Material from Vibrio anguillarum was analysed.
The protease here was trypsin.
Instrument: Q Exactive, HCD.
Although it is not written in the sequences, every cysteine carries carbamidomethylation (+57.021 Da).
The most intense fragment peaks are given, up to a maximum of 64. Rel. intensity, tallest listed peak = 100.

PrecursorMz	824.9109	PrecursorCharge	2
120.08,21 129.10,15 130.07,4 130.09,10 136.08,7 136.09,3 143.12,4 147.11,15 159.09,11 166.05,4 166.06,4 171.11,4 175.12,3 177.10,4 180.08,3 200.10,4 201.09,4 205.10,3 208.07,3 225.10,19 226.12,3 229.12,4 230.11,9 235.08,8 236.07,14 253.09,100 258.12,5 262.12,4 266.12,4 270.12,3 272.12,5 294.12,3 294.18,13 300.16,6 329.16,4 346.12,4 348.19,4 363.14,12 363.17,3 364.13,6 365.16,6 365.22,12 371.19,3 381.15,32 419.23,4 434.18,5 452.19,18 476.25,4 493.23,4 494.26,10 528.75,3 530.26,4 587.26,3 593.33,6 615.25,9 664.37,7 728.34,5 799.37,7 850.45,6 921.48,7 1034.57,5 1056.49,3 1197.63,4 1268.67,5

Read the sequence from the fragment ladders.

The 2+ precursor ion, m/z 824.9109, has neutral mass 1647.807 Da.

y series, reading in from the C-terminus, initial value water plus a proton (19.018):
y1 147.11: +128.09 = K
y2 294.18: +147.07 = F
y3 365.22: +71.04 = A
y4 494.26: +129.04 = E
y5 593.33: +99.07 = V
y6 664.37: +71.04 = A
y7 850.45: +186.08 = W
y8 921.48: +71.03 = A
y9 1034.57: +113.09 = L/I
y10 1197.63: +163.06 = Y
y11 1268.67: +71.04 = A
From the last y ion to the whole peptide (MH+): 380.14 = residues not identified by this step

b ladder, starting at 1.007 for a proton, read from the N-terminus:
b2 253.09: +252.08 = possibly D + H (order not shown)
b3 381.15: +128.06 = Q
b4 452.19: +71.04 = A
b5 615.25: +163.06 = Y
b6 728.34: +113.09 = L/I
b7 799.37: +71.03 = A
b9 1056.49: +257.12 = possibly A + W, or E + K, or E + Q (order not shown)

Together the steps give <gap 252.08>QAYLAWAVEAFK, with each open stretch written as its mass. Each L may be isoleucine.

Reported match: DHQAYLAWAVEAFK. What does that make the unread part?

DH weighs 252.086, for the gap of 252.08.
Calculated mass 1647.805 Da; observed 1647.807 Da.

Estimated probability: 99%
Identified fragments: [(253.09, "b2"), (381.15, "b3"), (120.08, "F immonium"), (225.10, "a2"), (452.19, "b4"), (147.11, "y1"), (129.10, "y1-18"), (294.18, "y2"), (365.22, "y3"), (363.14, "b3-18"), (159.09, "W immonium"), (494.26, "y4"), (130.09, "y1-17"), (615.25, "b5"), (235.08, "b2-18"), (799.37, "b7"), (136.08, "Y immonium"), (664.37, "y6"), (921.48, "y8"), (593.33, "y5"), (364.13, "b3-17"), (300.16, "int AVE"), (850.45, "y7"), (258.12, "int AW"), (1034.57, "y9"), (728.34, "b6"), (1268.67, "y11"), (434.18, "b4-18"), (266.12, "int HQ"), (1197.63, "y10"), (476.25, "y4-18"), (493.23, "b8(2+)"), (348.19, "y3-17"), (171.11, "int AV"), (329.16, "int AWA"), (143.12, "int AV-28"), (201.09, "int EA"), (229.12, "int VE"), (419.23, "int AYLA"), (200.10, "int QA"), (587.26, "a5"), (371.19, "int AVEA"), (363.17, "int QAY"), (1056.49, "b9"), (528.75, "b9(2+)")]